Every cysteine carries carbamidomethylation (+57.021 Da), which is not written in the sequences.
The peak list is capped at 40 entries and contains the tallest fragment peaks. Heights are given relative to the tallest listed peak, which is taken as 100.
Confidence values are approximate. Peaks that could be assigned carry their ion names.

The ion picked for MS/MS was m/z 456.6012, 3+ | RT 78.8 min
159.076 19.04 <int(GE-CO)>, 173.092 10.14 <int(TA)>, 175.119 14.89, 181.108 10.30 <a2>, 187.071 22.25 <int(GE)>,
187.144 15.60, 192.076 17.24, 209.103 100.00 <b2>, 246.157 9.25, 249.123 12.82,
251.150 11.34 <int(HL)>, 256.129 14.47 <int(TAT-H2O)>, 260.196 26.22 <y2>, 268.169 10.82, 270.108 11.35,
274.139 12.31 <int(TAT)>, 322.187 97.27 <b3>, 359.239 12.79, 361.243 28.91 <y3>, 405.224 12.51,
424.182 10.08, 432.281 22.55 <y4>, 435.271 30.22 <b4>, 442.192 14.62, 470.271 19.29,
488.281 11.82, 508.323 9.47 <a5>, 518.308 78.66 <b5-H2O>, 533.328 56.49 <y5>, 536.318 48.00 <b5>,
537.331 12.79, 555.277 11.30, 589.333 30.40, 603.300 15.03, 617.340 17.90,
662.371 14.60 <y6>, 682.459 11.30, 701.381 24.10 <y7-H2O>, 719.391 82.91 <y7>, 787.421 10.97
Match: AHLLTIGETATIK
Assignment confidence: 99%
Chemical formula: C61H106N16O19
Theoretical neutral mass: 1366.7820 Da
Precursor error: -0.2 ppm
Matched intensity: 72%
Cleavages seen: 10 of 12
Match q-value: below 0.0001
From protein: Uncharacterized protein (SPO2231, Q5LR98)
Organism: Ruegeria pomeroyi
Order not fixed by the main ion series: A1-H2, I12-K13

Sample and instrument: The study's record names Alteromonas macleodii and Ruegeria pomeroyi DSS-3. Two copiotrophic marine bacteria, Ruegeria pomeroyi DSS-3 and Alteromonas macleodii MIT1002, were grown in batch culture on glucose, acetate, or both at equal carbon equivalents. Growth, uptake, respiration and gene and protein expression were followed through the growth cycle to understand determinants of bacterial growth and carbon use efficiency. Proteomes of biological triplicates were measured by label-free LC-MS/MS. Recorded for this sample: strain: DSS-3; material: cells; medium: acetate. Peptides were produced with trypsin as the protease. Mass spectrometer used: Orbitrap Fusion.